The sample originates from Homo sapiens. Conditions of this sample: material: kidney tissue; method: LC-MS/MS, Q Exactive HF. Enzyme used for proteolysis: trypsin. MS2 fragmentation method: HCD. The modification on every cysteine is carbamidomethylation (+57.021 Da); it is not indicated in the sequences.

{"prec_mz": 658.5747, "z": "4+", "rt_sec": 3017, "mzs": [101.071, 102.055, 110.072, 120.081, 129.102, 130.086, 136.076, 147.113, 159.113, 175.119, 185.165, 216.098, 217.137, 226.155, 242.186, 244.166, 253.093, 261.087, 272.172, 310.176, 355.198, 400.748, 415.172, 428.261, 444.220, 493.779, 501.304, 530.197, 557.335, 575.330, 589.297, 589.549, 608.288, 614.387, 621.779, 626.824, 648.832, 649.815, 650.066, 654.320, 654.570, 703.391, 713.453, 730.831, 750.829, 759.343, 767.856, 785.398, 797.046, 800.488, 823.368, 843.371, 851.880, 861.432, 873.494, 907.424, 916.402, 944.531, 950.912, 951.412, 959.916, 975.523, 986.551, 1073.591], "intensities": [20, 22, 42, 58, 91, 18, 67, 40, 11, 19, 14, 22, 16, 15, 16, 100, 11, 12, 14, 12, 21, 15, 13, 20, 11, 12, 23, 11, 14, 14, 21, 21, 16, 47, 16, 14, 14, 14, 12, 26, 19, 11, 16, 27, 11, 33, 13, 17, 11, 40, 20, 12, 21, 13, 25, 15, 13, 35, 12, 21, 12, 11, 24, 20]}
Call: YNHDGEAGRLEAFGQGESVLKEPK
How sure: confident
Mods: none
Elemental formula: C114H175N33O39
Precursor error: -1.1 ppm
Precursor neutral mass: 2630.270 Da
Order not shown by the fragments: Y1-N2, G5-E11, A12-F13, K21-E22
Peak annotations: 101.07 -> Imm-Q | 102.06 -> Imm-E | 110.07 -> Imm-H | 120.08 -> Imm-F | 129.10 -> y1-H2O | 130.09 -> y1-NH3 | 136.08 -> Imm-Y | 147.11 -> y1 | 226.16 -> y2-H2O | 242.19 -> LK internal | 244.17 -> y2 | 253.09 -> HD internal | 261.09 -> b2-NH3 | 355.20 -> y3-H2O | 400.75 -> y7²⁺ | 415.17 -> b3 | 493.78 -> y9²⁺ | 501.30 -> y4 | 530.20 -> b4 | 589.30 -> y22⁴⁺ | 589.55 -> y22⁴⁺ isotope | 614.39 -> y5 | 621.78 -> b11²⁺ | 654.32 -> precursor-NH3⁴⁺ | 654.57 -> precursor-NH3⁴⁺ isotope | 713.45 -> y6 | 730.83 -> b13²⁺ | 750.83 -> b14-NH3²⁺ | 759.34 -> b14²⁺ | 785.40 -> y22³⁺ | 800.49 -> y7 | 823.37 -> b15²⁺ | 843.37 -> b16-NH3²⁺ | 851.88 -> b16²⁺ | 916.40 -> b17²⁺ | 950.91 -> b18-H2O²⁺ | 951.41 -> b18-NH3²⁺ | 959.92 -> b18²⁺ | 986.55 -> y9